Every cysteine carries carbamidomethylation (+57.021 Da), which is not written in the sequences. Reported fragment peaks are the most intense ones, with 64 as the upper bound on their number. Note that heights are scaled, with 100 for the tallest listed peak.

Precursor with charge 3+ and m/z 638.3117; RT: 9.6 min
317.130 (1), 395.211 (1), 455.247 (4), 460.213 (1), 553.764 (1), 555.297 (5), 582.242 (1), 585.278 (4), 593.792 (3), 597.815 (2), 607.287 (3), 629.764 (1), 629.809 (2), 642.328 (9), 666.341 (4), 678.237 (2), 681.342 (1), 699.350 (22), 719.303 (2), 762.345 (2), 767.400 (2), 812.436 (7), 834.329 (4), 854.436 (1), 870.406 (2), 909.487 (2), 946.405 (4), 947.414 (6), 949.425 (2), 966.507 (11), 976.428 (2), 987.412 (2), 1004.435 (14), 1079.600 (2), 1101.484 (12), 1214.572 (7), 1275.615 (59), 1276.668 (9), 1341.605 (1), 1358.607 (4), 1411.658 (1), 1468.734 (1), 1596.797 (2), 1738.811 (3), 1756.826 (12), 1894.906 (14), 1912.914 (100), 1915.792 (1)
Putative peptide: GVCQHHDLGPLGSAAHTR (secure, 99%)
Mods: only the fixed ones
Chemical formula: C79H125N29O25S
Calculated monoisotopic mass: 1911.9122 Da
Bond coverage: 13 of 17
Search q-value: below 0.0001
Residues whose order the peaks leave open: G1-V2, A14-T17
Peaks accounted for: y5+ 555.297, y6+ 642.328, y7+ 699.350, y8+ 812.436, y9+ 909.487, y9++ 455.247, y10+ 966.507, y11+ 1079.600, y12++ 597.815, y13++ 666.341, y14+ 1468.734, y15+ 1596.797, y16+ 1756.826, b3+ 317.130, b5+ 582.242, b6+ 719.303, b7+ 834.329, b8+ 947.414, b9+ 1004.435, b10+ 1101.484, b11+ 1214.572, b13+ 1358.607, b17+ 1738.811, y3-H2O+ 395.211, y7-H2O+ 681.342, y16-NH3++ 870.406, b9-NH3+ 987.412, b13-NH3+ 1341.605, b14-H2O+ 1411.658, precursor+ 1912.914

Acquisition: The sample analysed here came from Akkermansia muciniphila ATCC BAA-835. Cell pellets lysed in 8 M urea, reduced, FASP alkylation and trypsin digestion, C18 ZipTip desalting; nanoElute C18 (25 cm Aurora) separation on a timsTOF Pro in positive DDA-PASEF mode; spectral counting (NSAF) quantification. Sample details: strain: ATCC BAA-835; treatment: monoculture; medium: BHI base medium; material: cell pellet; time: 24 h. The peptides come from proteins digested with trypsin. The spectra were recorded on timsTOF Pro.